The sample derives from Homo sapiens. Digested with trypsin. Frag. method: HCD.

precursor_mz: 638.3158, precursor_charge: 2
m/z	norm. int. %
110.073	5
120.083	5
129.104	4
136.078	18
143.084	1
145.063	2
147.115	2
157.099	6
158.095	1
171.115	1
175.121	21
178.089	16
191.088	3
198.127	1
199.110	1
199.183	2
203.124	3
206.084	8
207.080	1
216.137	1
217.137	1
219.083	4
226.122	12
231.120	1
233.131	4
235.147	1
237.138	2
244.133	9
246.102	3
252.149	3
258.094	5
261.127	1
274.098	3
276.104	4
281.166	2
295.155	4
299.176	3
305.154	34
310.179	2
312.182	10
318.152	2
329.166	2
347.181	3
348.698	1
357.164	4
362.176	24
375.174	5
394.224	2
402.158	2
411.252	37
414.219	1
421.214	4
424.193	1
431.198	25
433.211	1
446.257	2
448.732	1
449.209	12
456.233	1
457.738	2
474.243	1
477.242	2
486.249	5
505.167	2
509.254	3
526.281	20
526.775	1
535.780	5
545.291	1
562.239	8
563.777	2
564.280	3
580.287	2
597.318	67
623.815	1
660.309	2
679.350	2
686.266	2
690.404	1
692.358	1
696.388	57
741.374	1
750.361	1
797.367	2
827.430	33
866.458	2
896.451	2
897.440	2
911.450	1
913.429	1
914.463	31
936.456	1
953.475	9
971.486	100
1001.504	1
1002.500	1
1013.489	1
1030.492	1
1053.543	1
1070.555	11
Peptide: [+42.0106]-YVGSMVADVHR, firm, 99%
Modified residues: acetylation on the N-terminus; Order taken from the database: none
What each peak is: 110.073 is immonium H, 129.104 is internal VG-CO, 136.078 is immonium Y, 145.063 is internal GS, 157.099 is internal VG, 158.095 is y1-NH3, 171.115 is internal VA, 175.121 is y1, 178.089 is a1, 191.088 is internal SM-CO, 203.124 is internal MV-CO, 206.084 is b1, 219.083 is internal SM, 226.122 is internal VGS-H2O, 231.120 is internal MV, 237.138 is internal VH, 244.133 is internal VGS, 258.094 is internal GSM-H2O, 276.104 is internal GSM, 295.155 is y2-NH3, 305.154 is b2, 312.182 is y2, 318.152 is internal SMV, 348.698 is y6++, 362.176 is b3, 375.174 is internal VGSM, 394.224 is y3-NH3, 411.252 is y3, 414.219 is y7++, 421.214 is a4, 431.198 is b4-H2O, 448.732 is y8-H2O++, 449.209 is b4, 457.738 is y8++, 477.242 is y9-H2O++, 486.249 is y9++, 509.254 is y4-NH3, 526.281 is y4, 526.775 is y10-H2O++, 535.780 is y10++, 562.239 is b5-H2O, 580.287 is y5-NH3, 597.318 is y5, 696.388 is y6, 750.361 is b7, 827.430 is y7, 896.451 is y8-H2O, 897.440 is y8-NH3, 914.463 is y8, 953.475 is y9-H2O, 971.486 is y9, 1070.555 is y10